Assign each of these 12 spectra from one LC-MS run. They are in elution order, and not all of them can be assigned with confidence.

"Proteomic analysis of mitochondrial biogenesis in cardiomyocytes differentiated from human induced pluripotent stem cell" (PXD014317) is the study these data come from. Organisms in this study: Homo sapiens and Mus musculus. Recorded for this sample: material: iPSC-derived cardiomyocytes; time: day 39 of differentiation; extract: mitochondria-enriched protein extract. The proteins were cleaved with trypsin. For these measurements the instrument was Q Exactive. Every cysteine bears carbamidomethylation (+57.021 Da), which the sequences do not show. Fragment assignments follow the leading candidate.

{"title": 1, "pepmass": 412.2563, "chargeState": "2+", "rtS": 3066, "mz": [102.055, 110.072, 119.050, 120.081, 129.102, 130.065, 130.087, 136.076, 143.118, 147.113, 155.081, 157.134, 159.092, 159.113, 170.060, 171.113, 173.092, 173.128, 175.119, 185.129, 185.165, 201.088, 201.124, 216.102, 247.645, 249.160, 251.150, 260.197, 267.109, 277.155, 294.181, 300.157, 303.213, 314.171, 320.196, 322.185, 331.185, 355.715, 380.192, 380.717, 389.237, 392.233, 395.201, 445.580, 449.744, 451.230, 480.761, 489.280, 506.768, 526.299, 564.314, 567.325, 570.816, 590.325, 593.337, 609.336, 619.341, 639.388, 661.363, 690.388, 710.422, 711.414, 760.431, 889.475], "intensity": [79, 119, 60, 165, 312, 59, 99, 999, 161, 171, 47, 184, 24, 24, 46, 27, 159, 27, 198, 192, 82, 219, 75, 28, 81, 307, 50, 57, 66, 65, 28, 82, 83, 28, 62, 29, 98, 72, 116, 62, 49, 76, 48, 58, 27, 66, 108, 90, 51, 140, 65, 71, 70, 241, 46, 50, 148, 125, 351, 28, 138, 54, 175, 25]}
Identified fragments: 129.102 = y1-H2O; 185.129 = b2; 157.134 = a2; 147.113 = y1; 526.299 = y4; 710.422 = y6; 639.388 = y5; 110.072 = immonium H; 380.192 = int(LHE); 130.087 = y1-NH3; 102.055 = immonium E; 355.715 = y6++; 451.230 = int(ALHE); 564.314 = b5; 320.196 = y5++; 260.197 = y2; 389.237 = y3
Proposed sequence: LALHELK
Match confidence: 90%

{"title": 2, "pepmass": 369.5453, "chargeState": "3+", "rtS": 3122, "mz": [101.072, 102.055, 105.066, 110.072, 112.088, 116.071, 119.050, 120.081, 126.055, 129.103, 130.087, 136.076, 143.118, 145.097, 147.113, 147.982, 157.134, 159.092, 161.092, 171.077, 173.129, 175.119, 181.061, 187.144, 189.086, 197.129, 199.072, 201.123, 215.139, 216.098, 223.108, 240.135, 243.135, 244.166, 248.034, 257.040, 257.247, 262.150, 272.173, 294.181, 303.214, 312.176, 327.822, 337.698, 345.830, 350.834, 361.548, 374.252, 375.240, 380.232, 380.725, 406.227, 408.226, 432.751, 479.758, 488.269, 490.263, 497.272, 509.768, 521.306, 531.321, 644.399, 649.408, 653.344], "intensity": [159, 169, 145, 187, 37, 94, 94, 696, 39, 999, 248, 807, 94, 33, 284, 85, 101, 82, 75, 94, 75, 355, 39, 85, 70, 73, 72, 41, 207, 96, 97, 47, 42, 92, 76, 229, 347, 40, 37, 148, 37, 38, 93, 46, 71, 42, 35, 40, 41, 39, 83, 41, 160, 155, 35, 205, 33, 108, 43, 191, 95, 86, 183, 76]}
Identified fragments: 129.103 = y1-H2O; 120.081 = immonium F; 147.113 = y1; 130.087 = y1-NH3; 215.139 = a2; 488.269 = y8-H2O++; 521.306 = y4; 649.408 = y5; 102.055 = immonium E; 408.226 = y3; 101.072 = immonium Q; 432.751 = y7++; 294.181 = y2; 497.272 = y8++; 380.725 = y6-NH3++; 243.135 = b2
Proposed sequence: IESQKLNFK
Match confidence: 99%

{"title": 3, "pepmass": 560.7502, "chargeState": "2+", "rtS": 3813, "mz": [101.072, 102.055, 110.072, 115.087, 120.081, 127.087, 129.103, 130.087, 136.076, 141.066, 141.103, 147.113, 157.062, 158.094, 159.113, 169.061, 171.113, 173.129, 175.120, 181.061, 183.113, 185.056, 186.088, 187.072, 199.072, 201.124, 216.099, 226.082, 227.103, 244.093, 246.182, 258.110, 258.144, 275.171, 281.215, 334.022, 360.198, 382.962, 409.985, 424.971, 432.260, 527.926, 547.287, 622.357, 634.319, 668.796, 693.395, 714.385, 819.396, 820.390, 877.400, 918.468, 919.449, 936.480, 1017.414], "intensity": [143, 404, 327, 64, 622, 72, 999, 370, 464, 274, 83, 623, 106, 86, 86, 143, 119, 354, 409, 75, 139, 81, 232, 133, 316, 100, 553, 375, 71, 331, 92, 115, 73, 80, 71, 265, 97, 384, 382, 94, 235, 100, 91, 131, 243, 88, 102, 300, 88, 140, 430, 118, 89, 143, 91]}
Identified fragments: 129.103 = y1-H2O; 147.113 = y1; 216.099 = a2; 877.400 = y8; 102.055 = immonium E; 226.082 = b2-H2O; 130.087 = y1-NH3; 244.093 = b2; 634.319 = y5; 432.260 = y3; 820.390 = y7; 246.182 = y2; 547.287 = y4
Proposed sequence: NEGGESDWVK
Match confidence: 99%

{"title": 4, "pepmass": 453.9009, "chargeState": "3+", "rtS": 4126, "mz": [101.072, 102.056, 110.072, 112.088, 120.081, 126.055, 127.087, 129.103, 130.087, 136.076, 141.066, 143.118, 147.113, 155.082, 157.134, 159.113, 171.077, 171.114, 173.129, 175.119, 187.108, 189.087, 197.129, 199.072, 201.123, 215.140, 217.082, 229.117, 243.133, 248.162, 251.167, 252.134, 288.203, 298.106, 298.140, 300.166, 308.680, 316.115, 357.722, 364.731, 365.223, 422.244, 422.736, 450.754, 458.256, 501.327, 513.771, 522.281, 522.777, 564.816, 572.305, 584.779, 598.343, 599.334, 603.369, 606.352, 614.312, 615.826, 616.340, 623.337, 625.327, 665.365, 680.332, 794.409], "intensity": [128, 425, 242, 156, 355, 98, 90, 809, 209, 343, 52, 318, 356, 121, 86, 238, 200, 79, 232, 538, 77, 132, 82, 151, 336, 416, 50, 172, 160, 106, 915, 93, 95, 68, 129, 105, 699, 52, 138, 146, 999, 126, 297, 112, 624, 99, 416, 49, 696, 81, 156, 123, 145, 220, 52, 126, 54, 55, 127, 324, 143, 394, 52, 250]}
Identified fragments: 365.223 = y7++; 308.680 = y6++; 175.119 = y1; 102.056 = immonium E; 422.736 = y8++; 243.133 = y5-H2O++; 112.088 = immonium R-NH3; 598.343 = y6-H2O; 616.340 = y6; 584.779 = b11-NH3++; 300.166 = y6-NH3++; 252.134 = y5++
Proposed sequence: TEREDILGGDVR
Match confidence: 55%
Lower-ranked matches: DTSGVGDRGPKGIT (confidence 15%)
The evidence is split between these peptides.

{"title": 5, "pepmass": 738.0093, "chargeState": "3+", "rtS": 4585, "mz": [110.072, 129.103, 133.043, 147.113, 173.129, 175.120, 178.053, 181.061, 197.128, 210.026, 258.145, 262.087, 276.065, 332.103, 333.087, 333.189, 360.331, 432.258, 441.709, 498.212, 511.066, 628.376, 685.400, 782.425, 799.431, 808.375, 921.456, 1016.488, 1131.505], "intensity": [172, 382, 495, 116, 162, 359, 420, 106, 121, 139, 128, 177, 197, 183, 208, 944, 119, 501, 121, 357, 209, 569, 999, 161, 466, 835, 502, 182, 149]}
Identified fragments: 685.400 = y7; 333.189 = y3; 808.375 = b7; 628.376 = y6; 921.456 = b8; 432.258 = y4; 133.043 = immonium C(cam); 799.431 = y8; 175.120 = y1; 498.212 = b4; 333.087 = int(CDG); 276.065 = int(CD); 332.103 = int(GCN); 1016.488 = y10; 262.087 = b2; 110.072 = immonium H; 782.425 = y8-NH3; 1131.505 = y11; 258.145 = int(VGT); 197.128 = int(PV)
Proposed sequence: NM(ox)VHPNVICDGCNGPVVGTR
Match confidence: 99%

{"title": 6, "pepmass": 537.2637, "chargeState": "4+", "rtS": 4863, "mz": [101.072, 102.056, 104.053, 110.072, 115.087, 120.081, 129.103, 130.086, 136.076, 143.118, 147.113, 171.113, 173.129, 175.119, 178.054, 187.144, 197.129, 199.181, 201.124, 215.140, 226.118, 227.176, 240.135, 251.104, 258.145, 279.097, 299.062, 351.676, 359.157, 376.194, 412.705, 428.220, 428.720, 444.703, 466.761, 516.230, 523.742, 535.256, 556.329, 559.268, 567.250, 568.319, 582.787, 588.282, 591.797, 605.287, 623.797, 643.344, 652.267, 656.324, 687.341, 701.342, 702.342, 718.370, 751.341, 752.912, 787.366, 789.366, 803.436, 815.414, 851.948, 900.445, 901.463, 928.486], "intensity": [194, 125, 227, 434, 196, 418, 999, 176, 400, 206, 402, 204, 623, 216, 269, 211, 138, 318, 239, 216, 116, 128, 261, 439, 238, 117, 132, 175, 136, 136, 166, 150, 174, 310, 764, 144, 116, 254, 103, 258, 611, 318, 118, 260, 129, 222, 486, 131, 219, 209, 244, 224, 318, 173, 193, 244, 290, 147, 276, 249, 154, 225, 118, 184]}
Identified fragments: 173.129 = a2; 567.250 = y11++; 623.797 = y12++; 110.072 = immonium H; 444.703 = y8++; 787.366 = b7; 240.135 = int(LSG-H2O); 559.268 = b5; 535.256 = y11-CH4SO++; 687.341 = y7-CH4SO; 201.124 = b2; 258.145 = int(LSG); 104.053 = immonium M; 900.445 = b8; 652.267 = y6; 175.119 = y1; 656.324 = b6; 751.341 = y7; 412.705 = y8-CH4SO++; 359.157 = int(DKD); 376.194 = y4; 591.797 = y12-CH4SO++; 102.056 = immonium E; 523.742 = y10++
Proposed sequence: SLDKDPMLLSGTHVM(ox)EGSGR
Match confidence: 99%

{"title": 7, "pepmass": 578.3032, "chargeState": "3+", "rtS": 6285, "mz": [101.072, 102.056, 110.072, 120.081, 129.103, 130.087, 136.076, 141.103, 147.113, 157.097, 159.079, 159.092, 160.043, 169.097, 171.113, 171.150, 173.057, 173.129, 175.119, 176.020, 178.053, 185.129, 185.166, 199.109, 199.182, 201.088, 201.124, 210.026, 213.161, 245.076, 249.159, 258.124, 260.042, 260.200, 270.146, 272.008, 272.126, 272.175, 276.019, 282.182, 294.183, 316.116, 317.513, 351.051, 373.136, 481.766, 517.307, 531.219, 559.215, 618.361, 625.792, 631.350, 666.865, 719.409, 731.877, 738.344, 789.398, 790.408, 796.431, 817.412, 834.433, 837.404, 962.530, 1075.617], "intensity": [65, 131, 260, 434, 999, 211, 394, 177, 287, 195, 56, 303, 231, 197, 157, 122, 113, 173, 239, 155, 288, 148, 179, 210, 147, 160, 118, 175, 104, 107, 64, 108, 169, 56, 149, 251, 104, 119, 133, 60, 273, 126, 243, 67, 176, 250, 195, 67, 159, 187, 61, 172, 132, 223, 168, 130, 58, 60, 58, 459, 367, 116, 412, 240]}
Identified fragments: 129.103 = a2; 817.412 = y15++; 962.530 = y9; 834.433 = y8; 159.092 = immonium W; 481.766 = y9++; 1075.617 = y10; 175.119 = y1; 719.409 = y7; 157.097 = b2; 517.307 = y5; 618.361 = y6; 373.136 = int(GDEA); 631.350 = y11++; 666.865 = y12++; 102.056 = immonium E; 316.116 = int(DEA); 272.126 = b3
Proposed sequence: VGDEAWIKDTTGTALR
Match confidence: 99%

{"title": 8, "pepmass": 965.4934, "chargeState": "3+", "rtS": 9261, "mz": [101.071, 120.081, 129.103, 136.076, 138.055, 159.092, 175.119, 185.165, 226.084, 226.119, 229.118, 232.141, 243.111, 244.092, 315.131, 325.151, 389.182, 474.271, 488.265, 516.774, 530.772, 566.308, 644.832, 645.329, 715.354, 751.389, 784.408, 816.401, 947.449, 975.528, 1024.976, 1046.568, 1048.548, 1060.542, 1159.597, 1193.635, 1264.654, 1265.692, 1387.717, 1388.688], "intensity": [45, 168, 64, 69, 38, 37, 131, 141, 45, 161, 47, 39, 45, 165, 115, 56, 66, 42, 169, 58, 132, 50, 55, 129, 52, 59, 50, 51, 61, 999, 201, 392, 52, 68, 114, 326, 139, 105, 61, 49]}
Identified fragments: 975.528 = y8; 1046.568 = y9; 1193.635 = y10; 488.265 = y8++; 120.081 = immonium F; 244.092 = int(NE); 226.119 = int(PQ); 1264.654 = y11; 530.772 = b10++; 175.119 = y1; 315.131 = int(NEA); 1159.597 = b11; 136.076 = immonium Y; 1060.542 = b10; 389.182 = int(PQY); 947.449 = b9; 1387.717 = b13; 751.389 = b14++; 644.832 = b12++; 229.118 = int(DL); 226.084 = int(NE-H2O); 101.071 = a2; 474.271 = y4
Proposed sequence: AGLSLKDM(ox)DLVEVNEAFAPQYLAVER
Match confidence: 90%

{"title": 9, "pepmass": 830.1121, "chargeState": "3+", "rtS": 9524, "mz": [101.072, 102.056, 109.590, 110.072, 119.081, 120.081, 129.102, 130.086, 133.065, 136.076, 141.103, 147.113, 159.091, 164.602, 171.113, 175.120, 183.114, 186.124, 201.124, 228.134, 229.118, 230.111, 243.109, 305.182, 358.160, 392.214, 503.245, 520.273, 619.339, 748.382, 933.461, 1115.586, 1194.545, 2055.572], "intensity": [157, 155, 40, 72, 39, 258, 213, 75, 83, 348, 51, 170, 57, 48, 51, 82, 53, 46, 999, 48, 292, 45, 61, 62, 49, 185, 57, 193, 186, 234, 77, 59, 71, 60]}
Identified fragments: 201.124 = a2; 229.118 = b2; 748.382 = y8; 129.102 = y1-H2O; 619.339 = y7; 392.214 = y4; 147.113 = y1; 102.056 = a1; 130.086 = y1-NH3; 305.182 = y3; 1115.586 = y12-NH3; 171.113 = int(VA); 228.134 = int(AVG)
Proposed sequence: EVVTAKDGRTEVALLASEAVGSASK
Match confidence: 90%

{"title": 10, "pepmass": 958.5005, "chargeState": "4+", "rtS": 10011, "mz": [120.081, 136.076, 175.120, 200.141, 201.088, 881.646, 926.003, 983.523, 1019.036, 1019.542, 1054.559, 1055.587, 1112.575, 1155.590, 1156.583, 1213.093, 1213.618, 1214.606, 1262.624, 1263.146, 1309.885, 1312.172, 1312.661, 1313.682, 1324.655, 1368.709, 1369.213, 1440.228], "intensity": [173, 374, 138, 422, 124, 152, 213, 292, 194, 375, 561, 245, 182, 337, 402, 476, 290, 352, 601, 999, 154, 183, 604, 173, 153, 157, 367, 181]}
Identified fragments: 1262.624 = y25++; 1054.559 = y21++; 1213.093 = y24++; 1019.542 = y20++ isotope; 1369.213 = y27++ isotope; 1155.590 = y23++; 983.523 = y19++; 926.003 = y18++; 1019.036 = y20++; 1312.172 = y26++; 1368.709 = y27++; 175.120 = y1; 201.088 = b2
Proposed sequence: AENPLGAASAAAALVVDSDAADTASRPGTSTAALLAHLQR
Match confidence: 90%

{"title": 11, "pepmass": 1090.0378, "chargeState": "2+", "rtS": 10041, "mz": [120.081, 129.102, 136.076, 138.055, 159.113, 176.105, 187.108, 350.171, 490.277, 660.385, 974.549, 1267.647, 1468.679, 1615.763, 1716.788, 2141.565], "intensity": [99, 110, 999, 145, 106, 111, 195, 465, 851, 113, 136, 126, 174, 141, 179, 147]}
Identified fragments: 136.076 = immonium Y; 490.277 = y4; 350.171 = b3; 187.108 = b2; 1615.763 = y14; 974.549 = y9; 660.385 = y6; 159.113 = a2; 120.081 = immonium F
Proposed sequence: SVYITFSDYESVQGLPAFR
Match confidence: 90%

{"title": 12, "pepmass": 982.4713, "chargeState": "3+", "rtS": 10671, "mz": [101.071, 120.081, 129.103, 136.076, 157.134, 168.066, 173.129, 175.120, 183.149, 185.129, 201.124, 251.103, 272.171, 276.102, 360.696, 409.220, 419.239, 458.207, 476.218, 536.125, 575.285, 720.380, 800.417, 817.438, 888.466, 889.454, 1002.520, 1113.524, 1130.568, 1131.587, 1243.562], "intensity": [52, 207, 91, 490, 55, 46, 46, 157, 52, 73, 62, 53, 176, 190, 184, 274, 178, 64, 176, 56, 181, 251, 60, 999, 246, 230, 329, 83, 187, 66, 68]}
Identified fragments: 817.438 = y7; 136.076 = immonium Y; 1002.520 = y9; 409.220 = y7++; 720.380 = y6; 888.466 = y8; 120.081 = immonium F; 276.102 = b2; 1130.568 = y10; 360.696 = y6++; 575.285 = b5; 419.239 = y3; 476.218 = b4; 272.171 = y2; 175.120 = y1; 1113.524 = y19-NH3++; 1243.562 = b11-H2O; 458.207 = b4-H2O; 201.124 = int(SL); 800.417 = y7-NH3; 251.103 = int(SY); 101.071 = immonium Q; 173.129 = int(SL-CO)
Proposed sequence: M(ox)QSLVQWGLDSYDYLQNAPPGFFPR
Match confidence: 90%